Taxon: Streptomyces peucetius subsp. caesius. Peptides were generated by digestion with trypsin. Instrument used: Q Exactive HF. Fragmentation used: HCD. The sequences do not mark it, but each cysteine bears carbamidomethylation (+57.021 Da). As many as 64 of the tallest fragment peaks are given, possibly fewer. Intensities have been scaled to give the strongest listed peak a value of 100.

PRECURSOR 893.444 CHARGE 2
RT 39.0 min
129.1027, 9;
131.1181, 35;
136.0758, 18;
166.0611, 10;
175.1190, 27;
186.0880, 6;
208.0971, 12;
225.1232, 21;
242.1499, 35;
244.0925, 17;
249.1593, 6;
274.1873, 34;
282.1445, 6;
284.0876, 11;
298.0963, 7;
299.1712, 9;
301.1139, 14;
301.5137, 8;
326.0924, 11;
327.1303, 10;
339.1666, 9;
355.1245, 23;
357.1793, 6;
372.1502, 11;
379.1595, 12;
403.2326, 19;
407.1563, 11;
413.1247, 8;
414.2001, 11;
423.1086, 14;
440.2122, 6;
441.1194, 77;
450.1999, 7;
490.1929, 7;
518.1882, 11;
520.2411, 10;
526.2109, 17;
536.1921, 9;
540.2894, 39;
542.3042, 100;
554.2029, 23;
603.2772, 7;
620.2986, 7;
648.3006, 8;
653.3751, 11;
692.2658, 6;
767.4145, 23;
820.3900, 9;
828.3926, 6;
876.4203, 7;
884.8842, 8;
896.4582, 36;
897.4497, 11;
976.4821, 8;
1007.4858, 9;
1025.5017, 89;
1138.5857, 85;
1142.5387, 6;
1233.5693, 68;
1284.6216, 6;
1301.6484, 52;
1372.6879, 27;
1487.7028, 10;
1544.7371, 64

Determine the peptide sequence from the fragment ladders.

The precursor is at m/z 893.444, its charge is 2+, and its neutral mass is 1784.873 Da.

Reading from the C-terminal end, the y series starts at water plus a proton (19.018):
y1 175.1190: +156.1012 = R
y2 274.1873: +99.0683 = V
y3 403.2326: +129.0453 = E
y4 540.2894: +137.0568 = H
y5 653.3751: +113.0857 = L/I
y6 767.4145: +114.0394 = N
y7 896.4582: +129.0437 = E
y8 1025.5017: +129.0435 = E
y9 1138.5857: +113.0840 = L/I
y10 1301.6484: +163.0627 = Y
y11 1372.6879: +71.0395 = A
y12 1487.7028: +115.0149 = D
y13 1544.7371: +57.0343 = G
Delta (MH+ - last y): 241.14 = a gap consistent with L/I + Q

The b ions, taken from the N-terminus, build up from a proton (1.007):
b2 242.1499: +241.1426 = a gap consistent with L/I + Q
b3 299.1712: +57.0213 = G
b4 414.2001: +115.0289 = D
b6 648.3006: +234.1005 = a gap consistent with A + Y, or F + S, or H + P

These singly charged ions give only part of the sequence: <241.1426>GDAYLEENLHEVR. Read L as L or I.

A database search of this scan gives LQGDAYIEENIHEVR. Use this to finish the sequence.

The gap of 241.1426 is LQ, calculated 241.143.
Calculated mass 1784.869 Da; observed 1784.873 Da.

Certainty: 99%
Annotated peaks:
136.08: imm. Y
175.12: y1
186.09: int(QG)
225.12: b2-NH3
242.15: b2
244.09: int(EN)
274.19: y2
282.14: b3-NH3
299.17: b3
301.11: int(QGD)
339.17: int(ENI-H2O)
357.18: int(ENI)
372.15: int(QGDA)
403.23: y3
407.16: int(GDAY)
414.20: b4
540.29: y4
648.30: b6
653.38: y5
767.41: y6
828.39: y14-NH3 2+
896.46: y7
1007.49: y8-H2O
1025.50: y8
1138.59: y9
1284.62: y10-NH3
1301.65: y10
1372.69: y11
1487.70: y12
1544.74: y13